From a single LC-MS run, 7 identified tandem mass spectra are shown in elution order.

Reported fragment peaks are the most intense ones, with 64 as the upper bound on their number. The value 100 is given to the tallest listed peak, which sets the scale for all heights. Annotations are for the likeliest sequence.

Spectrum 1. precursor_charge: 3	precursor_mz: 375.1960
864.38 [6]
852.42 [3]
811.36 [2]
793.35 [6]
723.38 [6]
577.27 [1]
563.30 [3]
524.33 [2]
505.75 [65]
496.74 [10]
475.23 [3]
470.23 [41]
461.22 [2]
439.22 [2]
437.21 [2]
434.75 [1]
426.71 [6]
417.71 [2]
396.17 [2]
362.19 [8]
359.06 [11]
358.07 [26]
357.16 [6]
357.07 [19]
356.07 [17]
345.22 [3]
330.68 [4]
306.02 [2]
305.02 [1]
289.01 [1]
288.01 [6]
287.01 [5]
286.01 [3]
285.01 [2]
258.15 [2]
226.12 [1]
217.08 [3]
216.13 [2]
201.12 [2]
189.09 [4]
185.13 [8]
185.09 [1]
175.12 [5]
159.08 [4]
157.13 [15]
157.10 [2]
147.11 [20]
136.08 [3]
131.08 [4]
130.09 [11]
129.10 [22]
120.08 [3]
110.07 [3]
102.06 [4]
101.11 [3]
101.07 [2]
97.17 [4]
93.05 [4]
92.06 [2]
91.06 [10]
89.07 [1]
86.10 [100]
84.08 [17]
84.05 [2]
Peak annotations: y1 +K 147.11 | y3 +YE 439.22 | y5 +QR 723.38 | y5^2 362.19 | y6 +E 852.42 | y6^2 426.71 | y7^2 +S 470.23 | y8^2 +A 505.75 | b2 +IA 185.13 | y1-18 129.10 | y1-17 130.09 | y2-18 258.15 | y6-18^2 417.71 | y7-18^2 461.22 | y8-18^2 496.74 | a2 157.13 | internal AS-28 131.08 | internal AS 159.08 | internal SE-28 189.09 | internal SE 217.08 | internal EQRY 577.27 | imm. E-18 84.05 | imm. K-17 84.08 | imm. L/I 86.10 | imm. Q 101.07 | imm. K 101.11 | imm. E 102.06 | imm. Y 136.08
Candidate: IASEQRYEK (99%)
Precursor mass error: -0.7 ppm | Explained intensity: 68% | Bond coverage: 6 of 8 | Observed mass: 1122.566 Da | Order taken from the database: Q5-R6, Y7-E8

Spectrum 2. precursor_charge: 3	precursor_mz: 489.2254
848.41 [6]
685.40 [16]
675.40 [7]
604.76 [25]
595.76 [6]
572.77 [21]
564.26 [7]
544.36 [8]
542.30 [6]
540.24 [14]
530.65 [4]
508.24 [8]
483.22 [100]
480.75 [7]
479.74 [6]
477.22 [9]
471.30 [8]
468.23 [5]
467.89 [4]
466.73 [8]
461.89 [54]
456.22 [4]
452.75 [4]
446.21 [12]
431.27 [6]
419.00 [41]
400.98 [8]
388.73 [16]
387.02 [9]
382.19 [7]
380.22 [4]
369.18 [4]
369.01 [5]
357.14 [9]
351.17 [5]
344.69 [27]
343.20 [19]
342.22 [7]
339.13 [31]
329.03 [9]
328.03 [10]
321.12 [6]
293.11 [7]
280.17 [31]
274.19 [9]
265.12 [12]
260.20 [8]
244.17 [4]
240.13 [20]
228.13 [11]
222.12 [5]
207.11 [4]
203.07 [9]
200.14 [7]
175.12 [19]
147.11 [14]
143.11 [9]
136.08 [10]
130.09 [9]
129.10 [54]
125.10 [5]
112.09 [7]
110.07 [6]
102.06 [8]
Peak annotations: y1 +R 175.12 | y4^2 +LRD 280.17 | y5^2 +E 344.69 | y7^2 +ED 466.73 | y8^2 +M[Oxidation] 540.24 | y9^2 +E 604.76 | y10^3 +K 446.21 | y4-17 542.30 | y8-64^2 508.24 | y9-64^2 572.77 | y9-18^2 595.76 | b2-18 240.13 | b3-18 369.18 | a1 102.06 | precursor-64^3 467.89 | precursor-18^3 483.22 | imm. R-17 112.09 | precursor-64^3 iso1 468.23
Candidate: EKEM[Oxidation]EDELRDR (99%)
Precursor mass error: +2.0 ppm | Explained intensity: 39% | Bond coverage: 7 of 10 | Observed mass: 1464.654 Da | Order taken from the database: E5-D6, L8-D10

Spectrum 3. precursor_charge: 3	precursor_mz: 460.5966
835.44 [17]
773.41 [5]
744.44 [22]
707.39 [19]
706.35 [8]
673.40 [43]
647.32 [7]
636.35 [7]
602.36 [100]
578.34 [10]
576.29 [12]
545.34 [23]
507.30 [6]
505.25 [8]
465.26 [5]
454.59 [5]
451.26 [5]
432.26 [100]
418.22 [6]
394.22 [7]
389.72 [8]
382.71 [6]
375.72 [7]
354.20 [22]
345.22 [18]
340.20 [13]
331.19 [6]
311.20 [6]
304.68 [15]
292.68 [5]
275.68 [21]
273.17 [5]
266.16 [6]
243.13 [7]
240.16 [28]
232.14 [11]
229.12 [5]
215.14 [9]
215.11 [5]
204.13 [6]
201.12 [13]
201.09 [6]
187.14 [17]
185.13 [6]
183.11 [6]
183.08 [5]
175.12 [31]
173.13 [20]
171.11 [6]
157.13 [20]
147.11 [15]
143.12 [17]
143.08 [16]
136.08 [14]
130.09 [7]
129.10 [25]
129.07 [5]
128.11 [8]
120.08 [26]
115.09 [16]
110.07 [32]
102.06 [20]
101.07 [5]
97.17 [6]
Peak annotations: y1 +R 175.12 | y2 +G 232.14 | y3 +I 345.22 | y4 +S 432.26 | y5 +L 545.34 | y5^2 273.17 | y6 +G 602.36 | y7 +A 673.40 | y8 +A 744.44 | b2 +HK 266.16 | b4 +GA 394.22 | b5 +I 507.30 | b6 +E 636.35 | b7 +A 707.39 | b7^2 354.20 | b8^2 +A 389.72 | b9 +G 835.44 | b9^2 418.22 | y2-17 215.11 | y6-18^2 292.68 | precursor-18^3 454.59 | internal GA-28 101.07 | internal AA-28 115.09 | internal GA 129.07 | internal AA 143.08 | internal GL-28 143.12 | internal AI-28 157.13 | internal GL 171.11 | internal LS-28 173.13 | internal EA-18 183.08 | internal LS-18 183.11 | internal AI 185.13 | internal EA 201.09 | internal LS 201.12 | internal IE-28 215.14 | internal IE 243.13 | imm. E 102.06 | imm. H 110.07
Candidate: HKGAIEAAGLSIGR (99%)
Precursor mass error: -0.1 ppm | Explained intensity: 70% | Bond coverage: 11 of 13 | Observed mass: 1378.768 Da | Order taken from the database: H1-K2, G3-A4

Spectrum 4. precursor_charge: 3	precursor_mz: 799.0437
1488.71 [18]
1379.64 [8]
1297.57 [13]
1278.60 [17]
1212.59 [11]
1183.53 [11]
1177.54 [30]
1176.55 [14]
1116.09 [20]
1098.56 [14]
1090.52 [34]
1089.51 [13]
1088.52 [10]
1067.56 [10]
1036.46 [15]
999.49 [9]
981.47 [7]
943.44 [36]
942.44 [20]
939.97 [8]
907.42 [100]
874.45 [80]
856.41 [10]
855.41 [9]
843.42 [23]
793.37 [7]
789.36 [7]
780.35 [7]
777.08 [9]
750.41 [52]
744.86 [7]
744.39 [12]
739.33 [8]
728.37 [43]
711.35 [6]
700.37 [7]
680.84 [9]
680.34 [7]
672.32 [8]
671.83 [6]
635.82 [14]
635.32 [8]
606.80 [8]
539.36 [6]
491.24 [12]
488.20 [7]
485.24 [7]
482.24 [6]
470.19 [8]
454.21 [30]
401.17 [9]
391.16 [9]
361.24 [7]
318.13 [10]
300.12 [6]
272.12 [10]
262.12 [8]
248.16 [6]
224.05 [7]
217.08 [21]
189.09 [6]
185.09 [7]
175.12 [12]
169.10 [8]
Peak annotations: y7 739.33 | y9 +PA 907.42 | y9^2 454.21 | y10 +E 1036.46 | y11 +F 1183.53 | y12 +N 1297.57 | b7 728.37 | b10 +PSS 999.49 | b11 +V 1098.56 | b12 +N 1212.59 | b12^2 606.80 | b13^2 +F 680.34 | b14 +E 1488.71 | b14^2 744.86 | y9-64 843.42 | b7-17 711.35 | b10-18 981.47 | b10-18^2 491.24 | b13-17^2 671.83 | b19-18^2 942.44 | a7 700.37 | internal PSS 272.12 | internal NFE 391.16 | internal PSSVN 485.24 | b13^2 iso1 680.84
Candidate: QREGGSLPSSVNFEPASSAM[Oxidation]EAK (90%)
Precursor mass error: -1.2 ppm | Explained intensity: 42% | Bond coverage: 7 of 22 | Observed mass: 2394.109 Da | Order taken from the database: Q1-L7, P8-S10, P15-A16, S17-K23
Probably mixed in: TDTTSFSSDYELTK (2+, m/z 797.86): b2 217.08 | y2 248.16 | b3 318.13 | y3 361.24 | y7 855.41 | y9 1089.51 | y10 1176.55

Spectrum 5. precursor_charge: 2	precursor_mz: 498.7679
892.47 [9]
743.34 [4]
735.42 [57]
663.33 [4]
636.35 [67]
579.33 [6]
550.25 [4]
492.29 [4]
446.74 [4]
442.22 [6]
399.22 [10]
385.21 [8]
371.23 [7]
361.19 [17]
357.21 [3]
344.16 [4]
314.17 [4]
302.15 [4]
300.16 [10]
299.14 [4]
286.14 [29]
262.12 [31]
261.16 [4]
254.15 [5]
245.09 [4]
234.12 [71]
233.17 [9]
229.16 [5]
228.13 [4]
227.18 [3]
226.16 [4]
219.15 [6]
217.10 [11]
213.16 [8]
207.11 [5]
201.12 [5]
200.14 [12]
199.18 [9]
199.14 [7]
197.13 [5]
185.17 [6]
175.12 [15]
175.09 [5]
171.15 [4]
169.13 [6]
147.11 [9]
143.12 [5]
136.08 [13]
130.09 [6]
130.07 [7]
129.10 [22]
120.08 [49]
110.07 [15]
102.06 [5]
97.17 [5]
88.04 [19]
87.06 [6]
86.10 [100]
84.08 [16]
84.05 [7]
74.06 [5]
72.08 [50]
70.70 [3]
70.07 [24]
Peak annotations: y1 +R 175.12 | y4 +GLF 492.29 | y5 +S 579.33 | y6 +G 636.35 | y7 +V 735.42 | b2 +NF 262.12 | b3 +V 361.19 | b2-17 245.09 | b3-17 344.16 | a1 87.06 | a2 234.12 | internal LF-28 233.17 | internal LF 261.16 | imm. V 72.08 | imm. L/I 86.10 | imm. F 120.08
Candidate: NFVGSGLFR (99%)
Precursor mass error: +2.4 ppm | Explained intensity: 56% | Bond coverage: 5 of 8 | Observed mass: 995.521 Da | Order taken from the database: N1-F2, G6-F8

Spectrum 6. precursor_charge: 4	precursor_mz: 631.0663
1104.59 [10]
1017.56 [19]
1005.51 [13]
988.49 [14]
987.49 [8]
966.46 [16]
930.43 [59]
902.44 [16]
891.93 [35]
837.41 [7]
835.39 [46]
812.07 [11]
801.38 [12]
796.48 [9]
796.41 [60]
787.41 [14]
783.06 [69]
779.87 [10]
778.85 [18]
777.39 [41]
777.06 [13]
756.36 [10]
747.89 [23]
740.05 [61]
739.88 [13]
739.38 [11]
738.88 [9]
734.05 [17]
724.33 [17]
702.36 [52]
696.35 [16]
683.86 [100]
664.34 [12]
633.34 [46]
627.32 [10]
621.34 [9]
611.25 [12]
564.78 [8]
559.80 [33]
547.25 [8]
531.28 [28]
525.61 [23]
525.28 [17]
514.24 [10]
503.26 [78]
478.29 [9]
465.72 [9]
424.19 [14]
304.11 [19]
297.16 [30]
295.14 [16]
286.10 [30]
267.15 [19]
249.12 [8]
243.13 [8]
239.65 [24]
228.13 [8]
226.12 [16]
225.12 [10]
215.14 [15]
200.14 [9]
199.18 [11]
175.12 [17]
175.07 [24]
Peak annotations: y1 +R 175.12 | y3 +RF 478.29 | y3^2 239.65 | y4^2 +D 297.16 | y8 1005.51 | y8^2 503.26 | y9^2 +L 559.80 | y10^2 +F 633.34 | y11^2 +T 683.86 | y12^2 +Q 747.89 | y13^2 +P 796.41 | y13^3 531.28 | y16^3 +RNE 664.34 | y17^3 +N 702.36 | y18^3 +L 740.05 | y20^3 +SE 812.07 | b2 +SS 175.07 | b3 +E 304.11 | b7 801.38 | b8 +E 930.43 | b8^2 465.72 | y8-18 987.49 | y8-17 988.49 | y12-18^2 738.88 | y12-17^2 739.38 | y13-18^2 787.41 | b3-18 286.10 | a8 902.44 | internal LN-28 200.14 | internal EL-28 215.14 | internal EL-18 225.12 | internal PQ 226.12 | internal LN 228.13 | internal EL 243.13 | internal TF 249.12 | internal NRNE 514.24 | y12-17^2 iso1 739.88
Candidate: SSELNRNEPQTFLPSIDDRFR (99%)
Precursor mass error: +0.2 ppm | Explained intensity: 65% | Bond coverage: 15 of 20 | Observed mass: 2520.236 Da | Order taken from the database: R6-N7, P14-D17, R19-F20

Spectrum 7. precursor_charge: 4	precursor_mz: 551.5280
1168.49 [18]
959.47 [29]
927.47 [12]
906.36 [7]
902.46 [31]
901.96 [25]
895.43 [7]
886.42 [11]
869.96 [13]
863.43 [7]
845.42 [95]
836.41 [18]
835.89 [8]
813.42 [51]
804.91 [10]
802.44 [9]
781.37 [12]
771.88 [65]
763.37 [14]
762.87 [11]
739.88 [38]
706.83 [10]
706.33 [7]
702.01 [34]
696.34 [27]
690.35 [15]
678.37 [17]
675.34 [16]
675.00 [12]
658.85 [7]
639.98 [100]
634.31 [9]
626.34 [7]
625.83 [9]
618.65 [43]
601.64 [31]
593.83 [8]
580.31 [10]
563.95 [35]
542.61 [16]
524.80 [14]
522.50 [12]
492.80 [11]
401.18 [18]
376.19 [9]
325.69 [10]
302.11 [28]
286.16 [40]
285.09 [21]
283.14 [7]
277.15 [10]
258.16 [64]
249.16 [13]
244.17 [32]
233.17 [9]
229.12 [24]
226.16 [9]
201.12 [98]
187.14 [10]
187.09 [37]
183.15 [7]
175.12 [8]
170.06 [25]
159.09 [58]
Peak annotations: y8^2 524.80 | y10^2 +SD 625.83 | y11^2 +E 690.35 | y12^2 +Y 771.88 | y13^2 +F 845.42 | y13^3 563.95 | y14^2 +L 901.96 | y14^3 601.64 | y15^2 +D 959.47 | y15^3 639.98 | y16^3 +W 702.01 | b2 +VW 286.16 | b3 +D 401.18 | y8-64^2 492.80 | y10-64^2 593.83 | y12-64^2 739.88 | y12-18^2 762.87 | y12-17^2 763.37 | y13-64^2 813.42 | y13-18^2 836.41 | y14-64^2 869.96 | y15-64^2 927.47 | a2 258.16 | internal DL-28 201.12 | internal DL 229.12 | internal WD 302.11 | internal DLF 376.19 | imm. W 159.09 | y14^2 iso1 902.46
Candidate: VWDLFYESDRVREM[Oxidation]LTK (99%)
Precursor mass error: +2.2 ppm | Explained intensity: 67% | Bond coverage: 8 of 16 | Observed mass: 2202.083 Da | Order taken from the database: S8-D9, R10-K17

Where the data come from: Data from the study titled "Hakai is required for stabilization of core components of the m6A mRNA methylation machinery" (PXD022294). Species: Drosophila melanogaster. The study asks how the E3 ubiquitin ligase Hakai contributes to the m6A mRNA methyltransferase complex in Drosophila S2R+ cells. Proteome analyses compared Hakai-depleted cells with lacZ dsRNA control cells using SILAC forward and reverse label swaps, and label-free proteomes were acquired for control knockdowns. Recorded for this sample: strain: S2R+; material: cells; genotype: control knockdown (lacZ dsRNA). Proteins were subjected to digestion with trypsin. These are HCD spectra acquired on Q Exactive Plus.